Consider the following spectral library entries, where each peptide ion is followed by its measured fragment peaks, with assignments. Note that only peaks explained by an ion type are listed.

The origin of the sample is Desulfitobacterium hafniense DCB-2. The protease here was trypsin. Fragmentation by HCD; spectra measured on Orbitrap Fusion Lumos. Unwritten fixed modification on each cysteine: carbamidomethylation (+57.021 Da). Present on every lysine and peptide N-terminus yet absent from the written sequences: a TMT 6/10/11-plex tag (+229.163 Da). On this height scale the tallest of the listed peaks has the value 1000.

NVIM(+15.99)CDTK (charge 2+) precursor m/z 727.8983
230.173, 851 whole tag
316.222, 260 a1
344.218, 1000 b1
376.281, 277 y1
415.292, 692 a2
443.288, 892 b2
459.319, 21 y2-H2O
460.304, 27 y2-NH3
477.330, 837 y2
528.378, 364 a3
539.347, 19 b3-NH3
556.373, 469 b3
574.347, 19 y3-H2O
592.358, 208 y3
639.411, 146 b4-CH4SO
695.901, 760 precursor-CH4SO^2
735.364, 75 y4-NH3
752.391, 209 y4
799.443, 47 b5-CH4SO
835.428, 447 y5-CH4SO
899.427, 16 y5
914.471, 263 b6-CH4SO
948.513, 228 y6-CH4SO
978.470, 20 b6
1015.520, 31 b7-CH4SO
1047.583, 87 y7-CH4SO
Certainty: 99%

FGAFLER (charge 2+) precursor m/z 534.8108
102.056, 68 immonium E
112.088, 67 immonium R-NH3
120.082, 395 immonium F
158.094, 153 y1-NH3
175.121, 857 y1
230.172, 1000 whole tag
276.137, 122 GAF internal
287.138, 107 y2-NH3
304.164, 57 y2
349.247, 82 a1
377.243, 103 b1
400.223, 72 y3-NH3
434.264, 117 b2
477.307, 164 a3
505.302, 627 b3
564.318, 39 y4
624.376, 246 a4
635.357, 37 y5
652.371, 774 b4
692.378, 249 y6
737.461, 79 a5
765.456, 290 b5
866.503, 63 a6
894.498, 109 b6
Certainty: 98%

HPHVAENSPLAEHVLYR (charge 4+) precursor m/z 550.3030
102.056, 65 immonium E
110.072, 1000 immonium H
136.077, 93 immonium Y
143.119, 68 VA-CO internal
158.094, 60 y1-NH3
171.115, 58 VA internal
173.094, 97 AE-CO internal
175.121, 247 y1
183.151, 97 PL-CO internal
201.089, 127 AE internal
202.084, 50 NS internal
207.126, 339 PH-CO internal
209.142, 128 HV-CO internal
211.146, 80 PL internal
226.084, 61 EN-H2O internal
230.172, 411 whole tag
235.121, 150 PH internal
237.137, 109 HV internal
244.095, 49 EN internal
249.100, 65 EH-H2O internal
267.111, 89 EH internal
282.184, 56 PLA internal
301.177, 596 b3^2
315.133, 49 AEN internal
321.159, 107 y2-NH3
334.190, 47 y8^3
338.149, 72 AEH internal
338.186, 132 y2
339.238, 184 a1
344.204, 152 y5^2
350.712, 219 b4^2
366.180, 38 EHV internal
367.233, 844 b1
386.231, 174 b5^2
437.219, 45 HVAE internal
444.245, 62 y7^2
450.753, 199 b6^2
451.271, 292 y3
464.288, 50 b2
542.286, 259 b8-H2O^2
573.351, 45 a3
590.813, 48 b9-H2O^2
599.819, 51 b9^2
600.319, 52 b9^2 iso1
601.347, 269 b3
647.356, 40 b10-H2O^2
656.361, 68 b10^2
656.862, 70 b10^2 iso1
672.423, 44 a4
687.400, 377 y5
691.881, 38 b11^2
700.417, 132 b4
816.443, 289 y6
887.481, 444 y7
1000.567, 179 y8
1097.620, 374 y9
1184.653, 81 y10
1298.694, 69 y11
Certainty: 99%

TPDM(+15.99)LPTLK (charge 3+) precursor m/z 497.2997
171.115, 87 PT-CO internal
181.099, 41 PT-H2O internal
185.094, 21 PD-CO internal
199.110, 60 PT internal
213.089, 102 PD internal
230.173, 297 whole tag
287.195, 36 y3-NH3^2
303.226, 65 a1
331.221, 317 b1
344.237, 72 y4^2
360.126, 70 PDM(+15.99) internal
376.280, 398 y1
489.365, 346 y2
525.292, 15 b3-H2O
543.303, 1000 b3
572.403, 36 y3-H2O
590.413, 332 y3
626.341, 227 b4-CH4SO
669.456, 70 y4-H2O
687.467, 498 y4
690.340, 415 b4
739.426, 62 b5-CH4SO
775.430, 74 a5
803.425, 74 b5
Certainty: 99%